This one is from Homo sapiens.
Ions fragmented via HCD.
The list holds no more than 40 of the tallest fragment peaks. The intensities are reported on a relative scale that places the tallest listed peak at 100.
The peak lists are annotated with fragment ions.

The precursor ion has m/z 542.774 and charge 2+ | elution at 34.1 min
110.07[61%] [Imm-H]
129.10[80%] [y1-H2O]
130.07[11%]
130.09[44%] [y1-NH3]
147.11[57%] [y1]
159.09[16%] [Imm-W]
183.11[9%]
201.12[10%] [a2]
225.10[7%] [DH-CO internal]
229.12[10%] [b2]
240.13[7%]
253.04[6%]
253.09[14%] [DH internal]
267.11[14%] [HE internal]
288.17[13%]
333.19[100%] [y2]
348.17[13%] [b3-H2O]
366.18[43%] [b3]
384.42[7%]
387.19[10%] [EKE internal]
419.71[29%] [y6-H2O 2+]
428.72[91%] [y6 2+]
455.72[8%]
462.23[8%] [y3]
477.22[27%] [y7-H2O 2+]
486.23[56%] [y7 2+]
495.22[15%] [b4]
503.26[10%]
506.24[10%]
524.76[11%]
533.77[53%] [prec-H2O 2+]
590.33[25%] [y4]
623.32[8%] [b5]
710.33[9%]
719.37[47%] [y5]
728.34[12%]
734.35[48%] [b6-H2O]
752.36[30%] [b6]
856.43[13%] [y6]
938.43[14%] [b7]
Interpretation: LDHEKEWK
Certainty: high, 99%
Monoisotopic mass: 1083.5349 Da
Share of listed intensity explained: 89%
From protein: Arginine--tRNA ligase, cytoplasmic (RARS1, P54136)
Protein positions: 566-573
Observed mass: 1083.533 Da
Residues the ladder does not order: none